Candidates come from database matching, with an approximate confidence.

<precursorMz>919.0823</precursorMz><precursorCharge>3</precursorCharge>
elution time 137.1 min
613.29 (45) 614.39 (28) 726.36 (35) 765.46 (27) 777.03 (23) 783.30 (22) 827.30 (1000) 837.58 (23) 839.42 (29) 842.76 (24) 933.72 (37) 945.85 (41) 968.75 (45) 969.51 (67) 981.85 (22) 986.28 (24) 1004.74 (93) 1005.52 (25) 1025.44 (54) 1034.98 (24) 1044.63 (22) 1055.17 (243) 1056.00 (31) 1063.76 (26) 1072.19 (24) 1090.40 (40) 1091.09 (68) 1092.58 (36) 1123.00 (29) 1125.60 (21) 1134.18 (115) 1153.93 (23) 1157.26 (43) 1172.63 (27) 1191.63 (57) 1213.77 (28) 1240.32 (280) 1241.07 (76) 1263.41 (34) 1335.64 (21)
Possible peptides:
1. EFPDSATAADMHFYFGELLYDMGK (90%)
Mods: none
Formula: C126H175N27O39S2
Calculated mass: 2754.1982 Da
Mass error: +9.7 ppm
Backbone bonds with an ion: 11 of 23
Protein: Adventurous gliding motility protein U (agmU, Q6MPL7)
Protein's organism: Bdellovibrio bacteriovorus
Fragment matches: 613.29 y5; 726.36 y6; 827.30 y22(3+); 839.42 y7; 1004.74 y17(2+); 1025.44 y9; 1055.17 y18(2+); 1072.19 b19(2+); 1134.18 y20(2+); 1172.63 y10; 1191.63 y21(2+); 1240.32 y22(2+); 1335.64 y11

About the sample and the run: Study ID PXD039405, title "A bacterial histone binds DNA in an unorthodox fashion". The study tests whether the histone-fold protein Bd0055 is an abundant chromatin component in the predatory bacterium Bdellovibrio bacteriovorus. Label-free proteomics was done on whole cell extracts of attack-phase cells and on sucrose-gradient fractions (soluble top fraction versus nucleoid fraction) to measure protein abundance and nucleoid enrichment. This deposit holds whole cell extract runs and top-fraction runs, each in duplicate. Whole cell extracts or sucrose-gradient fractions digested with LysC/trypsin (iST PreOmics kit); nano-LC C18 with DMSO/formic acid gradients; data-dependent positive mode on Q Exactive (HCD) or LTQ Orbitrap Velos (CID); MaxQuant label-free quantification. The sample: organism: Bdellovibrio bacteriovorus; material: cells; extract: sucrose gradient top fraction (soluble cytosolic proteins); method: LTQ Orbitrap Velos, CID, 120 min stepped gradient. Protease for the digest: trypsin. Fragmentation technique: CID. Fragment m/z values are accurate only to about 0.5.